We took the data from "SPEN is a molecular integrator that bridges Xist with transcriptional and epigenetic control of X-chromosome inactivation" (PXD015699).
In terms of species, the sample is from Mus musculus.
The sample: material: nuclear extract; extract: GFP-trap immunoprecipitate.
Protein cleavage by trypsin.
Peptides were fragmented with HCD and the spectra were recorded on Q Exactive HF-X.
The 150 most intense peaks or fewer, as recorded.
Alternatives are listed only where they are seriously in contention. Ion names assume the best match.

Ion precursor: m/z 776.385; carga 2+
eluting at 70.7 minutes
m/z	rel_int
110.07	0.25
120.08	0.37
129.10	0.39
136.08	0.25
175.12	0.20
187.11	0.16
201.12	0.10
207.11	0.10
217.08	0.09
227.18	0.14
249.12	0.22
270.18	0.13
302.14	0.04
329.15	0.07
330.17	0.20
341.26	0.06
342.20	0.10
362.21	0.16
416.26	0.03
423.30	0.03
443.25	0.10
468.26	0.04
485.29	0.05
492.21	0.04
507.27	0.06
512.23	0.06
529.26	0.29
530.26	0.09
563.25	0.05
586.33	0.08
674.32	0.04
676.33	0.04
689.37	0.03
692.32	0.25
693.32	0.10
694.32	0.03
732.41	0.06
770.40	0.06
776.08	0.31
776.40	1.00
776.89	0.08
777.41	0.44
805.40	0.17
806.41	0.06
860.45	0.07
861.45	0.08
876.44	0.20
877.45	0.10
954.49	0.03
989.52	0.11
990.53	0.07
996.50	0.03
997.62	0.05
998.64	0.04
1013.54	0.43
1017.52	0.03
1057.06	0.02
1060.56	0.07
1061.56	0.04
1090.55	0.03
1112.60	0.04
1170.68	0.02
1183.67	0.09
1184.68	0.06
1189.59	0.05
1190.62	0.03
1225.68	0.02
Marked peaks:
immonium F 120.08
y(5) 529.26
immonium Y 136.08
y(6) 692.32
y(8) 876.44
y(1) 175.12
y(7) 805.40
y(9) 989.52
a(2) 207.11
y(8) isotope 877.45
y(6) isotope 693.32
y(5) isotope 530.26
y(10) 1060.56
y(9) isotope 990.53
b(8) 860.45
int(QEA) 329.15
y(7) isotope 806.41
y(5)-NH3 512.23
y(11) 1189.59
b(5) 563.25
b(6) 676.33
y(10) isotope 1061.56
b(4) 492.21
y(6) 2nd isotope 694.32
Sequences that fit:
  SFQEALAIYPPCGR (almost certain, 99%)
Mods: none | Molecular formula: C70H106N18O20S | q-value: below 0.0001